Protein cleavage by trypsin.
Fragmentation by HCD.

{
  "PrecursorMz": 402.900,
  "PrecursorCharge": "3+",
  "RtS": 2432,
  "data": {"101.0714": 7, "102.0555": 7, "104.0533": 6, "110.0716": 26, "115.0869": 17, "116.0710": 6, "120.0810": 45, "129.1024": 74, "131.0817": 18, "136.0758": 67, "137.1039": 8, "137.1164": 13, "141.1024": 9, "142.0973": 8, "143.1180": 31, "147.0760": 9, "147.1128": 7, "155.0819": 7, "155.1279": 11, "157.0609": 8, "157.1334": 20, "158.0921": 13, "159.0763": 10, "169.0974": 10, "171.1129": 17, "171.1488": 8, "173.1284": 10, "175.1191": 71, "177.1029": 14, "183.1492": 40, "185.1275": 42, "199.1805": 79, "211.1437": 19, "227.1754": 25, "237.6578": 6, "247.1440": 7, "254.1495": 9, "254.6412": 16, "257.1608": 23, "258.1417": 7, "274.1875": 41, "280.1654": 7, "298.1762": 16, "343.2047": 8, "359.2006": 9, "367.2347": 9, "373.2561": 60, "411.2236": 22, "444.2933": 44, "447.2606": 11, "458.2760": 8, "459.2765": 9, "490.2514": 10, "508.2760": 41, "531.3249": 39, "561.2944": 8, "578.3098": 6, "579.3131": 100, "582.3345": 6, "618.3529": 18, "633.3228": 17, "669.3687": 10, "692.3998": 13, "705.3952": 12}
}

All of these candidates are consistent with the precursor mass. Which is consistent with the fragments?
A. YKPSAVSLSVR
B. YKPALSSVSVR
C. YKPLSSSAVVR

Answer C: YKPLSSSAVVR.

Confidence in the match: firm
Interpreted peaks: imm(Y) at 136.0758, y1-NH3 at 158.0921, y1 at 175.1191, y2-NH3 at 257.1608, y2 at 274.1875, PLS-H2O internal at 280.1654, PLS internal at 298.1762, y3 at 373.2561, y4 at 444.2933, b10-NH3++ at 508.2760, y5 at 531.3249, y6 at 618.3529, y7 at 705.3952